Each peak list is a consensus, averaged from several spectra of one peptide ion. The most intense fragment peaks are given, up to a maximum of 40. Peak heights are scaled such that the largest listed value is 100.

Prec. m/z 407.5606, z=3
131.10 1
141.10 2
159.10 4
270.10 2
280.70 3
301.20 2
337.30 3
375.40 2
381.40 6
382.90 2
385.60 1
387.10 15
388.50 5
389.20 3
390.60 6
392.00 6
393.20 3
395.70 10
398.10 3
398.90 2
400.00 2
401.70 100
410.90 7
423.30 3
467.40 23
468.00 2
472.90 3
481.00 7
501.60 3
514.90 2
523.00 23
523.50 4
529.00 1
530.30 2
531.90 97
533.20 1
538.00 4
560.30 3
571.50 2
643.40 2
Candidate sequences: {"GTEIFLHLYK": "99%"}
Modifications: none
Bond coverage: 7 of 9
Residues the ladder does not order: G1-T2, L8-Y9
Ions assigned: b2 = 159.10; b3-H2O = 270.10; y4²⁺ = 280.70; y5²⁺ = 337.30; p-H2O³⁺ = 401.70; y6²⁺ = 410.90; y3 = 423.30; y7²⁺ = 467.40; y8-H2O²⁺ = 523.00; y8²⁺ = 531.90; b9²⁺ = 538.00; y4 = 560.30; b6-H2O = 643.40

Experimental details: Organism of origin: Schizosaccharomyces pombe. Precursor fragmentation: CID. Fragment m/z values are accurate only to about 0.5.